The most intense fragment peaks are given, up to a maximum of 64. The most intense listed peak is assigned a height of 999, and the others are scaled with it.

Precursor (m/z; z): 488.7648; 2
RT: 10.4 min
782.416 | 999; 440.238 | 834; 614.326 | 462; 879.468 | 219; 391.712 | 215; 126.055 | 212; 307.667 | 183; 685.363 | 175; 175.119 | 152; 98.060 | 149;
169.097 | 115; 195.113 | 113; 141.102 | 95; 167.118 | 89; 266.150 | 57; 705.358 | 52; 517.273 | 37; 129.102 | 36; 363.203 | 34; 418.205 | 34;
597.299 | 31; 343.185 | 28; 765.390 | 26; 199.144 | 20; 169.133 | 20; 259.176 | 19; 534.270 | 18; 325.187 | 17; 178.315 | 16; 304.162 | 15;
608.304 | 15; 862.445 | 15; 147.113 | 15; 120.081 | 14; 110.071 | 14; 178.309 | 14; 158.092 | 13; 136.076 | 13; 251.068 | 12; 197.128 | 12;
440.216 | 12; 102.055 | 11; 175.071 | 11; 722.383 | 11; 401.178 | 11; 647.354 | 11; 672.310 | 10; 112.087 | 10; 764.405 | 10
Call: PPPAPVQDR
Confidence in the match: near certain
PTMs: none
Formula: C43H69N13O13
Theoretical neutral mass: 975.5138 Da
Bonds covered: 7 of 8
Protein: Microtubule-associated protein 1B (MAP1B, P46821)
Stretches of unproven order: Q7-D8
Marked peaks:
mz,ion
175.119,y1
418.205,y3
517.273,y4
614.326,y5
307.667,y5 2+
685.363,y6
343.185,y6 2+
782.416,y7
391.712,y7 2+
879.468,y8
440.238,y8 2+
195.113,b2
363.203,b4
158.092,y1-NH3
401.178,y3-NH3
597.299,y5-NH3
764.405,y7-H2O
765.390,y7-NH3
862.445,y8-NH3
167.118,a2
141.102,internal PA-CO
169.097,internal PA
169.133,internal PV-CO
197.128,internal PV
266.150,internal PPA
325.187,internal PVQ
440.216,internal PVQD
608.304,internal PAPVQD
112.087,R-NH3 immonium

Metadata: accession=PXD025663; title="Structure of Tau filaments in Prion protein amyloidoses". The sample material stems from Homo sapiens. Experimental condition: material: frontal cortex; clinical group: Alzheimer disease; extract: sarkosyl-insoluble Tau fraction. Protease: trypsin. Precursors were fragmented using HCD; instrument: Orbitrap Fusion Lumos.